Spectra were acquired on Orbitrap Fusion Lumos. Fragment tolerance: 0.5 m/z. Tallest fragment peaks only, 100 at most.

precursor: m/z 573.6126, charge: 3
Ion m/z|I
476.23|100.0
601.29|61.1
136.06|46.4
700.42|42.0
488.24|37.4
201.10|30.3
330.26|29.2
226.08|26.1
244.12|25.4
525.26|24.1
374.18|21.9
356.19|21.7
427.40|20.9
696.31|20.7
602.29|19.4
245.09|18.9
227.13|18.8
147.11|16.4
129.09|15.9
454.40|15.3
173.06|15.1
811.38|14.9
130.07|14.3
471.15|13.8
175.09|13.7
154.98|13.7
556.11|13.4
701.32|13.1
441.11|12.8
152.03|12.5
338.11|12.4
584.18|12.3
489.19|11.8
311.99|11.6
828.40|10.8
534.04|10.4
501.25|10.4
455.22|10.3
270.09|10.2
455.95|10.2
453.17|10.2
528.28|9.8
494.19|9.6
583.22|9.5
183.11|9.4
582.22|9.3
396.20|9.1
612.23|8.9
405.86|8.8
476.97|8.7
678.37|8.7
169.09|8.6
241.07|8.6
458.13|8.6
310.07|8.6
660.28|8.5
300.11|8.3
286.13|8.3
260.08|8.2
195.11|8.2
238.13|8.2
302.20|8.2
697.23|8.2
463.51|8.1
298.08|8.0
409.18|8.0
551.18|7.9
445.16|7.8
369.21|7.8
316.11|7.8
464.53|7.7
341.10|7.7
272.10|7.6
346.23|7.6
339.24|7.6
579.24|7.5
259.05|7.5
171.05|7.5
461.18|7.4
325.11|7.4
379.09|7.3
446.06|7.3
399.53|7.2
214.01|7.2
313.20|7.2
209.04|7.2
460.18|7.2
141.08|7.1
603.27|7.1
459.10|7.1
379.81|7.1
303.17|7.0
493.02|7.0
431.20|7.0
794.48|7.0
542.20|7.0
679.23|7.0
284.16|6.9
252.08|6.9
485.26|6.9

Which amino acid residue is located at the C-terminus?
Arginine (R).

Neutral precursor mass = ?
The expression (m/z − 1.00728) × 3 evaluates to 1717.816 Da.

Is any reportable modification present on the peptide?
Yes, phosphorylation on S3.

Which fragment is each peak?
175.09: y1 +R, 374.18: y3 +AQ, 488.24: y4 +N, 601.29: y5 +L, 700.42: y6 +V, 828.40: y7 +Q, 463.51: y8²⁺ +P, 244.12: b2 +DK, 579.24: b5 +S[Phospho]PA, 369.21: b7²⁺ +TG, 286.13: y2-NH3, 356.19: y3-H2O, 811.38: y7-NH3, 226.08: b2-H2O, 241.07: b5-H3PO4²⁺, 696.31: b8-H3PO4, 461.18: b10-H3PO4²⁺, 489.19: y4 iso1, 602.29: y5 iso1, 697.23: b8-H3PO4 iso1, 701.32: y6 iso1

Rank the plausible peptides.
DKS[Phospho]PATGGPQVLNAQR
Certainty: high, 95%
Other candidates: none in contention

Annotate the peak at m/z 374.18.
That's y3 at m/z 374.18, in other words the last 3 residues (AQR), charge 1+.